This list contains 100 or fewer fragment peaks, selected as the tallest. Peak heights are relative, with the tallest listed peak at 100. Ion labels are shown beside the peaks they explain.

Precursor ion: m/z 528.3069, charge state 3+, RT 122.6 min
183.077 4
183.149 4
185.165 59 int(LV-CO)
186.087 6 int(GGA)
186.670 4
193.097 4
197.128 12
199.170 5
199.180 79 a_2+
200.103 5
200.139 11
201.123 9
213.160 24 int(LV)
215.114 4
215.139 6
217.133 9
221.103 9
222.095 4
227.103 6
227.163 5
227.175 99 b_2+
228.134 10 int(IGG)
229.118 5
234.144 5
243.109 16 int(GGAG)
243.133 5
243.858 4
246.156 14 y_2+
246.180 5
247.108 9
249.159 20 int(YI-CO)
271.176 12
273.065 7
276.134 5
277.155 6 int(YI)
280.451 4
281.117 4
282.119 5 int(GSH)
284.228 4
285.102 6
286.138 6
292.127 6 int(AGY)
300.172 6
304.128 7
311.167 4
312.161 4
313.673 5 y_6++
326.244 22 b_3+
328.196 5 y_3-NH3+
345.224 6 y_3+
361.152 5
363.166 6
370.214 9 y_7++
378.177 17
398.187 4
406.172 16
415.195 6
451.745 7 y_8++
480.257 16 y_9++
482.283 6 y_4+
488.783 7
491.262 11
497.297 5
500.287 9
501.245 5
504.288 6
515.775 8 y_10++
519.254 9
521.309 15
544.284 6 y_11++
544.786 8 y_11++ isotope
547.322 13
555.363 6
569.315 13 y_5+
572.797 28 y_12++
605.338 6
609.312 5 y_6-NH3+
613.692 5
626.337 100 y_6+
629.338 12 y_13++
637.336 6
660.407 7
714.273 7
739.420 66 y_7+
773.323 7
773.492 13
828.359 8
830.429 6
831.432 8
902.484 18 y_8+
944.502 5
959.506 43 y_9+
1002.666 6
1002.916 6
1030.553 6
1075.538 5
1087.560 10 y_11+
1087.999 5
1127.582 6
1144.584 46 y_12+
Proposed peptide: ILVIGGAGYIGSHVAR
How sure: 99%
PTMs: none
Formula: C72H119N21O19
Theoretical neutral mass: 1581.8991 Da
Precursor error: -0.2 ppm
Matched intensity: 63%
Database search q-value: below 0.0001
Protein: UDP-glucose 4-epimerase (galE, Q8KGE4)
Location: 3-18
Precursor neutral mass: 1581.899 Da
Residues the ladder does not order: A15-R16

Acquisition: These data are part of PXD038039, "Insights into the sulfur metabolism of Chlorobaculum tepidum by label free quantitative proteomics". Source organism: Chlorobaculum tepidum TLS. The sample: material: whole cell lysate; time: 40 hours post incubation. enzyme=trypsin. Fragmented by HCD.